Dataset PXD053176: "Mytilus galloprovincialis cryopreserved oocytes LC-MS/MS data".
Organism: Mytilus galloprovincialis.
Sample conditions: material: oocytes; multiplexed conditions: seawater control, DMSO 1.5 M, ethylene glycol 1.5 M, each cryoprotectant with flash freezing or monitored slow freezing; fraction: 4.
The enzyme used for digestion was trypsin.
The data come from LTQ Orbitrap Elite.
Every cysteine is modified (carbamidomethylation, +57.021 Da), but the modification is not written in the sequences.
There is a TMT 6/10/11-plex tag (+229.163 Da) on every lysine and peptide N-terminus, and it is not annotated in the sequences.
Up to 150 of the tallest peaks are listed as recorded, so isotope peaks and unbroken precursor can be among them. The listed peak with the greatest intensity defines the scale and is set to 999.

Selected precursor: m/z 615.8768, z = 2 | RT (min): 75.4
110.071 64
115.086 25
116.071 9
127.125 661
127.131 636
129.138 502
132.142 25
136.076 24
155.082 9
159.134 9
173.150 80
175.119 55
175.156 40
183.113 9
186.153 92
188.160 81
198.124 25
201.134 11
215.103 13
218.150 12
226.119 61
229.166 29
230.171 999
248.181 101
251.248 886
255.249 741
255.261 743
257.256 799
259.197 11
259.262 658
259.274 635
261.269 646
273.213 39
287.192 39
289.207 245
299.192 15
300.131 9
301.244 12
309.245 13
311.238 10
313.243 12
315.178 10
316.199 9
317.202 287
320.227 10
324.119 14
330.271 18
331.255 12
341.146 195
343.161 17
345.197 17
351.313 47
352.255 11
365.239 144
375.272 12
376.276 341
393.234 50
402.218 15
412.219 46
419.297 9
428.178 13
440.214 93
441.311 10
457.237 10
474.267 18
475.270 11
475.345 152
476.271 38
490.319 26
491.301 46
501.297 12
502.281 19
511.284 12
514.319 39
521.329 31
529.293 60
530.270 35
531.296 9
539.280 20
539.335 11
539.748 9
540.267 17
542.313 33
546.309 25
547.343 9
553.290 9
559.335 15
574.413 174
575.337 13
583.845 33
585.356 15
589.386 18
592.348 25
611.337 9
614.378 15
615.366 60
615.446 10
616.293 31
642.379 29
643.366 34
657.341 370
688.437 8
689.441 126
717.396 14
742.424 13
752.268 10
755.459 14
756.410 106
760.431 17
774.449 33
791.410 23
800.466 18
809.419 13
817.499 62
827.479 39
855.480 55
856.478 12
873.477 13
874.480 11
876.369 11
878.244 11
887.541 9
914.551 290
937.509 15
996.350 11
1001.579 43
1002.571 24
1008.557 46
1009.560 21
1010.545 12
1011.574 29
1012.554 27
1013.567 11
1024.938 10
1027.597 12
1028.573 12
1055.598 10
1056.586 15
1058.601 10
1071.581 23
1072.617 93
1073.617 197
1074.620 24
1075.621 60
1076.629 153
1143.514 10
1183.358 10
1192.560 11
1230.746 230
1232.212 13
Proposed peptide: SPQDVVK
ID confidence: 99%
Modifications: only the fixed ones; Formula: C49[13C]8H97N11[15N]2O16; Calculated monoisotopic mass: 1229.7385 Da; Explained intensity: 38%; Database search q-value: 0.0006; Protein: Calcium binding protein 39 (MGAL_10B079328, A0A8B6E768); Residues: 10-16; Protein's organism: Mytilus galloprovincialis
Matched peaks:
intact tag	230.171
reporter	127.125
reporter	127.131
reporter	129.138
b(4)	657.341
y(1)	376.276
y(6)	914.551
b(1)	317.202
a(1)	289.207
p	1230.746
y(3)	574.413
y(2)	475.345
y(4)	689.441
b(5)	756.410
y(5)	817.499
b(6)	855.480
a(6)	827.479
a(3)	514.319
b(3)	542.313
y(5)-NH3	800.466
b(6) M+1	856.478